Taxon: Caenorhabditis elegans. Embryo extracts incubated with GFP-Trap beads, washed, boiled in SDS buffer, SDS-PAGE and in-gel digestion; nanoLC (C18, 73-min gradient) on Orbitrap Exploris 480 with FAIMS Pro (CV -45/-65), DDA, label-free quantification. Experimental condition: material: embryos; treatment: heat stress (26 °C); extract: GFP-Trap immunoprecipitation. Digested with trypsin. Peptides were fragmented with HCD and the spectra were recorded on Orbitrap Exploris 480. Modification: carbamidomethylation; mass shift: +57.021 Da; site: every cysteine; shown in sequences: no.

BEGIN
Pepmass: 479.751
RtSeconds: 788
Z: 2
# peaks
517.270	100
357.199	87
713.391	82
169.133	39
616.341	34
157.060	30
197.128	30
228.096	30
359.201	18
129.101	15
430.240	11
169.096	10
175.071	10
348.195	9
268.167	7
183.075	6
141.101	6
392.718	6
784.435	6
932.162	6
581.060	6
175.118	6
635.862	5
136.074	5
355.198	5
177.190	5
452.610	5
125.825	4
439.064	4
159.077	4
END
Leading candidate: SSAPVSAPSR [confident, 99%]
Modifications: none | Chemical formula: C39H67N13O15 | Cleavages seen: 7 of 9 | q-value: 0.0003 | Protein: GYF domain-containing protein gyf-1 (gyf-1, Q09237) | Protein's organism: Caenorhabditis elegans | Neutral mass: 957.487 Da | Residues the ladder does not order: P8-S9
Explained peaks: 141.101 (int. AP-CO) | 157.060 (b_2-H2O) | 159.077 (int. SA) | 169.096 (int. AP) | 169.133 (int. PV-CO) | 175.071 (b_2) | 175.118 (y_1) | 197.128 (int. PV) | 228.096 (b_3-H2O) | 268.167 (int. APV) | 348.195 (y_7-H2O(2+)) | 355.198 (int. SAPV) | 357.199 (y_7(2+)) | 359.201 (y_3) | 392.718 (y_8(2+)) | 430.240 (y_4) | 517.270 (y_5) | 616.341 (y_6) | 713.391 (y_7) | 784.435 (y_8)